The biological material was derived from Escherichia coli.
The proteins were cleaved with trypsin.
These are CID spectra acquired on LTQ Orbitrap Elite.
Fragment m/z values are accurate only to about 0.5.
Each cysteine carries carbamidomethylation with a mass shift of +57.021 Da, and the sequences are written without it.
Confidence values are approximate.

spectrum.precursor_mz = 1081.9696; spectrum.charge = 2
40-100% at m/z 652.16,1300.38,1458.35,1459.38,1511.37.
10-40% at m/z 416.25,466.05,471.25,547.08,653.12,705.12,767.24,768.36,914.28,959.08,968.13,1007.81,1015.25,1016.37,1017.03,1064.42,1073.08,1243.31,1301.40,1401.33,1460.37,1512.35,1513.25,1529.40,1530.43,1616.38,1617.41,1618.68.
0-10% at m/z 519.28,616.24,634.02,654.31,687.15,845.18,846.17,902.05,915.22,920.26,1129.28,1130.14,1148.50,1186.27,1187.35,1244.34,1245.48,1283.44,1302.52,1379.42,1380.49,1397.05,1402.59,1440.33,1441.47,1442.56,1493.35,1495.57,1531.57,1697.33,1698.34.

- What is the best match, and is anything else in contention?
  {"MPGGGFSAGTGGGNTFDGEYQR": "99%"}

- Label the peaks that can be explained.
  466.05 → y3+
652.16 → y5+
767.24 → y6+
914.28 → y7+
1015.25 → y8+
1129.28 → y9+
1186.27 → y10+
1243.31 → y11+
1300.38 → y12+
1401.33 → y13+
1458.35 → y14+
1529.40 → y15+
1616.38 → y16+
968.13 → y20++
1016.37 → y21++
547.08 → b6+
705.12 → b8+
920.26 → b11+
1148.50 → b14+
1511.37 → b17+
1697.33 → b19+
1440.33 → y14-H2O+
616.24 → b7-H2O+
687.15 → b8-H2O+
845.18 → b10-H2O+
846.17 → b10-NH3+
1379.42 → b16-NH3+
1493.35 → b17-H2O+
959.08 → b12-H2O+ or y20-H2O++
1073.08 → prec-H2O++
653.12 → y5+ 13C
915.22 → y7+ 13C
1244.34 → y11+ 13C
1301.40 → y12+ 13C
1380.49 → b16-NH3+ 13C
1459.38 → y14+ 13C
1512.35 → b17+ 13C
1530.43 → y15+ 13C
1698.34 → b19+ 13C

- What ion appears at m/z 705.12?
  m/z 705.12 corresponds to b8+, i.e. the first 8 residues (MPGGGFSA), charge 1+.

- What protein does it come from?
  UPF0716 protein FxsA (fxsA, P37147), residues 121 to 142.

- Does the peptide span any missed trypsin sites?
  Zero.